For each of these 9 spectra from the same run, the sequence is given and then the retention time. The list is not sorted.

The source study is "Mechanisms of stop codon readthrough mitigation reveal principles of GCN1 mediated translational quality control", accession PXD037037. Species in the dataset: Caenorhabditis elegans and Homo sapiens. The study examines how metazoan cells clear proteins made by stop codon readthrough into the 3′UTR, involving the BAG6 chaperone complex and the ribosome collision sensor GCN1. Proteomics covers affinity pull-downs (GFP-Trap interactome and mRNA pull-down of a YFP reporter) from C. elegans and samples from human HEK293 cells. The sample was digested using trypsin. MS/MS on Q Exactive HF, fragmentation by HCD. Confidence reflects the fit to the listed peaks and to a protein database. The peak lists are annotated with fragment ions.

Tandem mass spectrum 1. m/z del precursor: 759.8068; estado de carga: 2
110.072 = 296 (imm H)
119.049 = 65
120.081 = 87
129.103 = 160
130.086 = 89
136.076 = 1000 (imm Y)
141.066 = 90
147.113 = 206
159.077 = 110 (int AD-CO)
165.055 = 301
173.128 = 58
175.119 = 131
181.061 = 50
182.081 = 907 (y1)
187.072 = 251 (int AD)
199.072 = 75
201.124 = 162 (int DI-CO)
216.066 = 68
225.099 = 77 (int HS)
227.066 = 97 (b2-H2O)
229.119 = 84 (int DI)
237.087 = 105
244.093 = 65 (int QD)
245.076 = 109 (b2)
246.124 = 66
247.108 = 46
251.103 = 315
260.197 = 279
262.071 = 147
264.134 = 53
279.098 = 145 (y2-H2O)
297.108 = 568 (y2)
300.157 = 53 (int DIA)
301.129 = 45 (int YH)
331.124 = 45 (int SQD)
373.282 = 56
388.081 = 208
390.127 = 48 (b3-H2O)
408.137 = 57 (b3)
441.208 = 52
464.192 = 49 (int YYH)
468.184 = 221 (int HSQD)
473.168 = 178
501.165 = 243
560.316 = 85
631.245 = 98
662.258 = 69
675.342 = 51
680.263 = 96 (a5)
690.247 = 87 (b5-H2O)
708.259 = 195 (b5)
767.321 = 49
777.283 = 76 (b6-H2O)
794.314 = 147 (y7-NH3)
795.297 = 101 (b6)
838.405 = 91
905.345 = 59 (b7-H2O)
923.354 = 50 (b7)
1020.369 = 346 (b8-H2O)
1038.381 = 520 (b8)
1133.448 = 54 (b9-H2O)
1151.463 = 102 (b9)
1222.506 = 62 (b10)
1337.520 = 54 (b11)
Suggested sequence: EDYYHSQDIADY, 0.99
Eluted at 80.8 min

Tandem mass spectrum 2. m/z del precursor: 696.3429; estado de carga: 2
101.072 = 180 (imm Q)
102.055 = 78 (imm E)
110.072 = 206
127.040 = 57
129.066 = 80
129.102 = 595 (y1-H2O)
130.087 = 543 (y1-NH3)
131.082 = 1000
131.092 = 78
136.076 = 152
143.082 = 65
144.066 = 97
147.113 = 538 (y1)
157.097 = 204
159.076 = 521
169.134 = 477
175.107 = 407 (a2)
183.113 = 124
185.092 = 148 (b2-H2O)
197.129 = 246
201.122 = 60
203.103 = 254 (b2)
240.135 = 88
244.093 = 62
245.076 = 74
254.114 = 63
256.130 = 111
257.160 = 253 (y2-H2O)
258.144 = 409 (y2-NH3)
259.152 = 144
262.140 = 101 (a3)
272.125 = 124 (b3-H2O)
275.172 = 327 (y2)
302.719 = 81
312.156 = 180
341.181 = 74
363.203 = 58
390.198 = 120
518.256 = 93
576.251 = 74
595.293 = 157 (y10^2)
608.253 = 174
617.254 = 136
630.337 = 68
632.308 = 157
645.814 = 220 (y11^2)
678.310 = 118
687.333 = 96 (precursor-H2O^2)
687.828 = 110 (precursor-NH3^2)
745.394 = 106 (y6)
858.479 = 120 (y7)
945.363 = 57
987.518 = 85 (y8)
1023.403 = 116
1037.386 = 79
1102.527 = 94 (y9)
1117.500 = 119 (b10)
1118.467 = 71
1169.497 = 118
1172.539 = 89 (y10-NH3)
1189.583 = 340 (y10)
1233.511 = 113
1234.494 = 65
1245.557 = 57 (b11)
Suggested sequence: TTSDELREGQQK, 0.99
Eluted at 15.8 min

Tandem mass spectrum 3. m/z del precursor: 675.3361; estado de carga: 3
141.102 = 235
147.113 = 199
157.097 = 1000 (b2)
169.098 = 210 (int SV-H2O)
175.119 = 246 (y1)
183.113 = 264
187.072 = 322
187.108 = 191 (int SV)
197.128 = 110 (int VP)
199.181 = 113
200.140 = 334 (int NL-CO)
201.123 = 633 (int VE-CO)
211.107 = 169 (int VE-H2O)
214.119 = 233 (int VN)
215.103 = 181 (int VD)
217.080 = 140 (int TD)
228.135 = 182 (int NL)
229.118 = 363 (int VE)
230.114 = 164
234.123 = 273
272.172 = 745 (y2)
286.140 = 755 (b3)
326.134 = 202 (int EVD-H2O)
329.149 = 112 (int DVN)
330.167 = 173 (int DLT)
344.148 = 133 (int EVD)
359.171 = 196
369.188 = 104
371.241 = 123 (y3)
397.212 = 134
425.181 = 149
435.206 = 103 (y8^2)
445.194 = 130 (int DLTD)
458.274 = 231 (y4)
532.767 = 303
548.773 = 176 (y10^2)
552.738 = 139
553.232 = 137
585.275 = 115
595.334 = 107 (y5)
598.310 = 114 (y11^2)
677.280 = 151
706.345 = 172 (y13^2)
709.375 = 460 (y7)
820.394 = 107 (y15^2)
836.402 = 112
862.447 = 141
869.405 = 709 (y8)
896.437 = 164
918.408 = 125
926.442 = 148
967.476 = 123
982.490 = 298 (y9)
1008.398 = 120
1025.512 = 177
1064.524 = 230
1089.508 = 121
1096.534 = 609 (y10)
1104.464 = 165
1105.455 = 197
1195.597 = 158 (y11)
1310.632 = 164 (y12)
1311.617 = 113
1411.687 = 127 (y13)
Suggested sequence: GVEVDLTDVNLC[Carbamidomethyl]GGHSVPR, 0.99
Eluted at 111.7 min

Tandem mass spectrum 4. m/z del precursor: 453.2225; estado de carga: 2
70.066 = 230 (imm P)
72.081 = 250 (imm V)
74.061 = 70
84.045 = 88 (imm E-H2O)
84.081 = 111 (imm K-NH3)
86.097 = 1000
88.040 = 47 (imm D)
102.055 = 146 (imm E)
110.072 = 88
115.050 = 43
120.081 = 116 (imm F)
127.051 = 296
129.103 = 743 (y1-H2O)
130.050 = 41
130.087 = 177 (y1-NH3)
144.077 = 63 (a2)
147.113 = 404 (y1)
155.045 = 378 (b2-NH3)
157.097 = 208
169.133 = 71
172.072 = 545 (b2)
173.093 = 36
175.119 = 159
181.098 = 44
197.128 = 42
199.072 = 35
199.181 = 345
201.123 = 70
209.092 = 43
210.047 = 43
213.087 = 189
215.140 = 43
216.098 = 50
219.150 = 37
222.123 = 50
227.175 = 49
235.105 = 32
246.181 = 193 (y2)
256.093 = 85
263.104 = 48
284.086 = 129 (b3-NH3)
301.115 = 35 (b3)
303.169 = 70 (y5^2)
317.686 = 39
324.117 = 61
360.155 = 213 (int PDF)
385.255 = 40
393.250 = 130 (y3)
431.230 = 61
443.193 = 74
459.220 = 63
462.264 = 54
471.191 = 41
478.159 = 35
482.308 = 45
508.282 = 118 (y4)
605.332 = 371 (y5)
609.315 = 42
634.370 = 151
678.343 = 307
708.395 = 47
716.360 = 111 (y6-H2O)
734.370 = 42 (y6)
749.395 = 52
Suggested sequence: GNEPDFVK, 0.99
Eluted at 43.2 min

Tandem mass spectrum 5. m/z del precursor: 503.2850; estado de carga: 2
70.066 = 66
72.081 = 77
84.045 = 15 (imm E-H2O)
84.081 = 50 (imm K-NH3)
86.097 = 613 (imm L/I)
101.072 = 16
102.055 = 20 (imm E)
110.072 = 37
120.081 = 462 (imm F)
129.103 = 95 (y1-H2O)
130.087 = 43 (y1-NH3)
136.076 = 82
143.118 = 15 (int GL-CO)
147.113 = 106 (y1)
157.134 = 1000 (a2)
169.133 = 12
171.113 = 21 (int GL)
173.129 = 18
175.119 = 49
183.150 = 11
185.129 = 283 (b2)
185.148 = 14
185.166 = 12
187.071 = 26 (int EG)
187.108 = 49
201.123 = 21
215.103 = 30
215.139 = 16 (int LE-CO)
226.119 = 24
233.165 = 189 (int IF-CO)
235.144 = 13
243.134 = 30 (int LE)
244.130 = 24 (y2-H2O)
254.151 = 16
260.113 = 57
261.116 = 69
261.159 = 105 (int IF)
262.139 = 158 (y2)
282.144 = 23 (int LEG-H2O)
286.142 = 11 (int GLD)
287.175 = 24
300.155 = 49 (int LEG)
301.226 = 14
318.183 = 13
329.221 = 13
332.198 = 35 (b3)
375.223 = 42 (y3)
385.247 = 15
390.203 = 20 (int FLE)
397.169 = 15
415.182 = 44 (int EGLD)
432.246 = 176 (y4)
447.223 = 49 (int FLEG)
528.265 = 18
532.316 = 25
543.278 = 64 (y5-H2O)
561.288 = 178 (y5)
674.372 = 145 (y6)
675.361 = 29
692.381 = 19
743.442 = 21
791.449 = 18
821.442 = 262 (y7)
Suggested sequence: AIFLEGLDK, 0.99
Eluted at 109.4 min

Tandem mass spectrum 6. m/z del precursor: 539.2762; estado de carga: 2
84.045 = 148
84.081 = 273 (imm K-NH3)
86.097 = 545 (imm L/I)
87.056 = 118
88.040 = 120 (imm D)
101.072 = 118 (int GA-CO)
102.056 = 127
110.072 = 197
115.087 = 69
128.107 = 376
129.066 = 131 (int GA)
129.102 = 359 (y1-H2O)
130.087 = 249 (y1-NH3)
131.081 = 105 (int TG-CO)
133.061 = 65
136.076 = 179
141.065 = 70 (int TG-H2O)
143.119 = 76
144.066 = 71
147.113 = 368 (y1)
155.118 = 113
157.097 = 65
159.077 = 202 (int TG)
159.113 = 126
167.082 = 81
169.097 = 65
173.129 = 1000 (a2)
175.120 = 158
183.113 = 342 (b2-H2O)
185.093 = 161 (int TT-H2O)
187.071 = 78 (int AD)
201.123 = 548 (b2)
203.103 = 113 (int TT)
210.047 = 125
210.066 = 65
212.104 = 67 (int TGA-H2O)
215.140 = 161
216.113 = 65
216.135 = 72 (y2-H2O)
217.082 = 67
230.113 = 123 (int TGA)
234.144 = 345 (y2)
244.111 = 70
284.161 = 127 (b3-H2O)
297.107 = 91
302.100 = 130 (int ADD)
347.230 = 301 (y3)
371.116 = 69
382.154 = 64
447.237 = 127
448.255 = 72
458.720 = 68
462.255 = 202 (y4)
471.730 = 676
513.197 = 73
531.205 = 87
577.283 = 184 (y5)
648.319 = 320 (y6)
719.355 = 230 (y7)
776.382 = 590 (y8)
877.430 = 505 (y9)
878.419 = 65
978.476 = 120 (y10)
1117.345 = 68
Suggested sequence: VTTGAADDLSK, 0.99
Eluted at 31.2 min

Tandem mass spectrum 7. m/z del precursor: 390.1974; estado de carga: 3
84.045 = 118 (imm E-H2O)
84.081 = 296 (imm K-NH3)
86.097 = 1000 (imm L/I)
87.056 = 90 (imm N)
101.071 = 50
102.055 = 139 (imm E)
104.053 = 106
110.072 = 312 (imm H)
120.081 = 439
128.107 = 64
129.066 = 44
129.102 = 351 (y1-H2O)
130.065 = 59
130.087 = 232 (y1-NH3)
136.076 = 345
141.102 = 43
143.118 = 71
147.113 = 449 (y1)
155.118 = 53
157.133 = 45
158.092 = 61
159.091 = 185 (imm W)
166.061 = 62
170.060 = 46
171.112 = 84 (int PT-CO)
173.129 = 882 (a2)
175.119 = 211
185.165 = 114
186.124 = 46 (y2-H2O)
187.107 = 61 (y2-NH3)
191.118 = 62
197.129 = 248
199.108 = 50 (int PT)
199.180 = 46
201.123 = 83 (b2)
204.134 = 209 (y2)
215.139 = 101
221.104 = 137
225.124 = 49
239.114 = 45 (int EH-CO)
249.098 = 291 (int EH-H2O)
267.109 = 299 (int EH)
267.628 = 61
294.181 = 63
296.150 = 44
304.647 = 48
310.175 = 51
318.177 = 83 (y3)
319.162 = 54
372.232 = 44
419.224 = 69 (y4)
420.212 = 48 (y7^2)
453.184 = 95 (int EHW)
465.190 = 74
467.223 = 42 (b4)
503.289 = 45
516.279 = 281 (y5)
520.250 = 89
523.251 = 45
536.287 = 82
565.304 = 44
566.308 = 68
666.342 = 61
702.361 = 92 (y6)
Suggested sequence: SIEHWPTNGK, 0.99
Eluted at 39.2 min

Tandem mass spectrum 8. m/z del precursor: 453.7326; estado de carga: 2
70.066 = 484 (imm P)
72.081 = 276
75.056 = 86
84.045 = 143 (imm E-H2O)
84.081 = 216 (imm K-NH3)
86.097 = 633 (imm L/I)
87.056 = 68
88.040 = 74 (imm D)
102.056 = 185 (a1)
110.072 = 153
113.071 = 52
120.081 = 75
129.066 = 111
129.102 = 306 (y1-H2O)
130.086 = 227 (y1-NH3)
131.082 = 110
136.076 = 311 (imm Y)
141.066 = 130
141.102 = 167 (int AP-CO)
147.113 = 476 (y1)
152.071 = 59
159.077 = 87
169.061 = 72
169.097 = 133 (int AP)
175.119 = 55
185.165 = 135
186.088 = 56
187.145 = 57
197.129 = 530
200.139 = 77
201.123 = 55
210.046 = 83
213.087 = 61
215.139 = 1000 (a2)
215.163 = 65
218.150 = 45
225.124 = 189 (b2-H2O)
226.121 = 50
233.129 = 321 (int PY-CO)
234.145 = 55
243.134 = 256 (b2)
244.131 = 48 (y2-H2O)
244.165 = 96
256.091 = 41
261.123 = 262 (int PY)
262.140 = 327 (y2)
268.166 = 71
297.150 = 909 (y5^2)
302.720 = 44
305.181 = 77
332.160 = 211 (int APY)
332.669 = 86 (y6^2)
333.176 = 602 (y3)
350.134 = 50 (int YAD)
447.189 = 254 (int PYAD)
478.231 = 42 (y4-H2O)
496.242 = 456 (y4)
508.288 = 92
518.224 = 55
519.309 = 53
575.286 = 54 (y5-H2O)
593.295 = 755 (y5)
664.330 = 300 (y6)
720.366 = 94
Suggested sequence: ELAPYADK, 0.99
Eluted at 39.1 min

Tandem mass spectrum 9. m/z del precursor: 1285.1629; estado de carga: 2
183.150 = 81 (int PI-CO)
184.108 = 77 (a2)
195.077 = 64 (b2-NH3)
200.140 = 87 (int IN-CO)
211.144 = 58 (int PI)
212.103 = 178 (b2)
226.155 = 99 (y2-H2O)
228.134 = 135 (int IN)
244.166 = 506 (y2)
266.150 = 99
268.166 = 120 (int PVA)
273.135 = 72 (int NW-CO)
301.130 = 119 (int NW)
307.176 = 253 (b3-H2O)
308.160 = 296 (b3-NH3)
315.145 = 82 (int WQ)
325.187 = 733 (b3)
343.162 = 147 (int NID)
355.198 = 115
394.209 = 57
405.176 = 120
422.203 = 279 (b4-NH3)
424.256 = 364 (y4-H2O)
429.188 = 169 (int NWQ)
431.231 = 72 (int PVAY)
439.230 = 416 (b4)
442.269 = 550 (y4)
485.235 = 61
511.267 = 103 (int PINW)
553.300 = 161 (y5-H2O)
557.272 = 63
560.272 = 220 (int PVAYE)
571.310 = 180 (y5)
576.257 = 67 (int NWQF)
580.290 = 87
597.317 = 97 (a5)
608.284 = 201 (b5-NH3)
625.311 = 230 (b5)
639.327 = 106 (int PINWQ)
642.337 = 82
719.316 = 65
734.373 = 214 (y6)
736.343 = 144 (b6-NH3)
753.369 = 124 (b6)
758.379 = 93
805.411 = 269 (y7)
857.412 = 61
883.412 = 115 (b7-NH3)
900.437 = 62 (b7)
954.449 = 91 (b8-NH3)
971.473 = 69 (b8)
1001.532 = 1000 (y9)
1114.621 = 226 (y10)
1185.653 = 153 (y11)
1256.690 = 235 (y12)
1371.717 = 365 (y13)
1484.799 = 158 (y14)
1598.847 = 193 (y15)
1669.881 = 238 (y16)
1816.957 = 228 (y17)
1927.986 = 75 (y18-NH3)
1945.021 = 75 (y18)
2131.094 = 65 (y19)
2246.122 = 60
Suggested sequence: NPINWQFANIDAALPVAYEPTPK, 0.99
Eluted at 142.7 min